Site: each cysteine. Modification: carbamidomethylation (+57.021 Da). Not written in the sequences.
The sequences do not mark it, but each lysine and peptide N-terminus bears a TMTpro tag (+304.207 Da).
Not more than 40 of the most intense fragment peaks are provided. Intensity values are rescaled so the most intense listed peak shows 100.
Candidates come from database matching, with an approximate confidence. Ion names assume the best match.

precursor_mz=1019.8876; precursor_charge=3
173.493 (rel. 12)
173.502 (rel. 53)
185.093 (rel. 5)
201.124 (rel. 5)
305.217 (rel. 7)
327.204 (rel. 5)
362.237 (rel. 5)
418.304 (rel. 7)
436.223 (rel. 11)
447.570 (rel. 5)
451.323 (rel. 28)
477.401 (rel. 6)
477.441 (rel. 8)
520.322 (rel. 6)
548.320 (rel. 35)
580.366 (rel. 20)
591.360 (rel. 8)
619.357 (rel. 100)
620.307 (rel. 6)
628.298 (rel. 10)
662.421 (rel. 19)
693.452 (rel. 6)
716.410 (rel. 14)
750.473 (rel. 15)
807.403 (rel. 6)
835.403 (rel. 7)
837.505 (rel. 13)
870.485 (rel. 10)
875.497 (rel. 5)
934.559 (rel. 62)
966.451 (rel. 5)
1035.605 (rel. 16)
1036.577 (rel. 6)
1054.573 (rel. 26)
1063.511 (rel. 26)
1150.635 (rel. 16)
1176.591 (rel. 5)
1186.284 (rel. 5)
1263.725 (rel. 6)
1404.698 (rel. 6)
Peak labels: 185.093 (int(PS)), 305.217 (intact tag), 362.237 (b_1+), 436.223 (int(PPGPS)), 451.323 (y_1+), 520.322 (a_2+), 548.320 (b_2+), 580.366 (y_2+), 591.360 (a_3+), 619.357 (b_3+), 693.452 (y_3+), 716.410 (b_4+), 750.473 (y_4+), 837.505 (y_5+), 870.485 (b_6+), 934.559 (y_6+), 1035.605 (y_7+), 1054.573 (b_8+), 1150.635 (y_8+), 1263.725 (y_9+)
Ranking: {"GWAPPGPSPSSGALDLLDTPSGLEK": "high"}
PTMs: only the fixed ones
Molecular formula: C125[13C]14H219N29[15N]4O43
Calculated mass: 3056.6316 Da
Cleavages seen: 15 of 24
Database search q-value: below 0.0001
Protein: Zinc finger MYM-type protein 3 (Zmym3, Q9JLM4)
Location: 44-68
Species: Mus musculus
Neutral mass: 3056.641 Da

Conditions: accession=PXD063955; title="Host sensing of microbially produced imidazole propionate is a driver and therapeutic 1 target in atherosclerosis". Species of origin: Mus musculus. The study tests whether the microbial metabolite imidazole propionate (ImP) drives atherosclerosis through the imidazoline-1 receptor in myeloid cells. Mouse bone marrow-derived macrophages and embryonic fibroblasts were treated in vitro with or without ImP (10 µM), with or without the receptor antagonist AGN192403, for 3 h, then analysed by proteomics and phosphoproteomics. Cells lysed in 2% SDS/TCEP buffer with protease and phosphatase inhibitors, boiled, clarified; protein digested and analysed by LC-MS/MS on an Orbitrap Fusion, likely isobaric-labelled multiplexes with peptide fractions. The sample was digested using trypsin. Fragmentation by HCD; spectra measured on Orbitrap Fusion.